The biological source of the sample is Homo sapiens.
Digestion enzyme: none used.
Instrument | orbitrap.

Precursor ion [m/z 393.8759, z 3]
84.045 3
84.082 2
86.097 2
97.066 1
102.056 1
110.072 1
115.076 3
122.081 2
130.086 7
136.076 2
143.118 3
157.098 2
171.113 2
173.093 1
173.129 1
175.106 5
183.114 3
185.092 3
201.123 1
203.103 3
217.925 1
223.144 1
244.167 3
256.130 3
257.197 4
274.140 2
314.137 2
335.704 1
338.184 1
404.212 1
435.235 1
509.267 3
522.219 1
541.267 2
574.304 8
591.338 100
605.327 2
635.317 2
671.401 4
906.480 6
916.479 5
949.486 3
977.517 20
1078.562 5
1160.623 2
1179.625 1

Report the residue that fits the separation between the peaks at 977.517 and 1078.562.
Observed difference: 101.045. Matching residue: threonine (T). Residue mass: 101.048.

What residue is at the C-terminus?
Arginine [R].

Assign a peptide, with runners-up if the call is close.
TTAVTDPRYR - 0.99

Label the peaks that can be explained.
338.184  y(2)
591.338  y(4)
404.212  y(6)(2+)
906.480  y(7)
977.517  y(8)
1078.562  y(9)
203.103  b(2)
274.140  b(3)
185.092  b(2)-H2O
256.130  b(3)-H2O
175.106  a(2)
143.118  internal-AV-CO
171.113  internal-AV
173.093  internal-TA
173.129  internal-VT-CO
183.114  internal-VT-H2O
201.123  internal-VT
314.137  internal-TDP
136.076  Imm-Y

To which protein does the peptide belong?
Angiomotin-like protein 2 (AMOTL2, Q9Y2J4), residues 223 to 232.

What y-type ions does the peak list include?
y2, y4, y6, y7, y8 and y9.